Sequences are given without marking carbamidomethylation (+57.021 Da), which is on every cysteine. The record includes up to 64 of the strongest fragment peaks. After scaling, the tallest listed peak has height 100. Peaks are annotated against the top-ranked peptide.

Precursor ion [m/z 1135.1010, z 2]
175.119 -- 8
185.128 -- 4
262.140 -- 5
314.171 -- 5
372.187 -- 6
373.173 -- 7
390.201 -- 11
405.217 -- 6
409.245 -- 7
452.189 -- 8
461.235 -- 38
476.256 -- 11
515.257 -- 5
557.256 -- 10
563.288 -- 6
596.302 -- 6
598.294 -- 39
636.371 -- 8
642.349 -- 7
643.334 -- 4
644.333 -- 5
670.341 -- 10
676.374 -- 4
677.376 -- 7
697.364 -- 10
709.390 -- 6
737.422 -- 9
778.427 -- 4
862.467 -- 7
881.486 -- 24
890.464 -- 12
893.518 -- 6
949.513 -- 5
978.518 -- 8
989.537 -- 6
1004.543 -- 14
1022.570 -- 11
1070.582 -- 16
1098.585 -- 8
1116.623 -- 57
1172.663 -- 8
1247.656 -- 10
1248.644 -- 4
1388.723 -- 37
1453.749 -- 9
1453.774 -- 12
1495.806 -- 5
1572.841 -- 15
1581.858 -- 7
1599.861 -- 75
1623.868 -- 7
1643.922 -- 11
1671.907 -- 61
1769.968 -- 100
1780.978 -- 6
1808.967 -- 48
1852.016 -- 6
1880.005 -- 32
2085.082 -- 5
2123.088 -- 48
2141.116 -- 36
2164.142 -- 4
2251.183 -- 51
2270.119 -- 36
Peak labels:
  262.140 y_2 +DK
  390.201 y_3 +Q
  461.235 y_4 +A
  598.294 y_5 +H
  697.364 y_6 +V
  881.486 y_8 +AL
  1599.861 y_15
  1769.968 y_17 +GI
  978.518 y_19^2 +AD
  2085.082 y_20 +E
  185.128 b_2 +AL
  314.171 b_3 +E
  557.256 b_6 +ADG
  670.341 b_7 +I
  1022.570 b_10 +PVR
  1388.723 b_14
  1572.841 b_16 +AL
  1671.907 b_17 +V
  1808.967 b_18 +H
  1880.005 b_19 +A
  1004.543 b_20^2 +Q
  2123.088 b_21 +D
  372.187 y_3-H2O
  373.173 y_3-NH3
  1581.858 y_15-H2O
  642.349 a_7
  1643.922 a_17
  1780.978 a_18
  1852.016 a_19
  452.189 int. HAQD
Interpretation: ALEADGIPVRPGPDALVHAQDK 0.99
Mods: none
Elemental formula: C99H161N29O32
Mass error: +0.5 ppm
Bonds covered: 13 of 21
Protein: N5-carboxyaminoimidazole ribonucleotide synthase (purK, A0ABY3Z505)
Position in protein: 82-103
Organism: Streptomyces rimosus

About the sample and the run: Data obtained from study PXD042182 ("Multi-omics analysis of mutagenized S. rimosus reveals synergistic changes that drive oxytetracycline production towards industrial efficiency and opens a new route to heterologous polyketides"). Sample from Streptomyces rimosus subsp. rimosus. Experimental condition: material: cells. The digest was prepared with trypsin. Note that the instrument was Q Exactive HF. These are deconvoluted peaks, so an ion of higher charge, the precursor included, can appear at its 1+ m/z.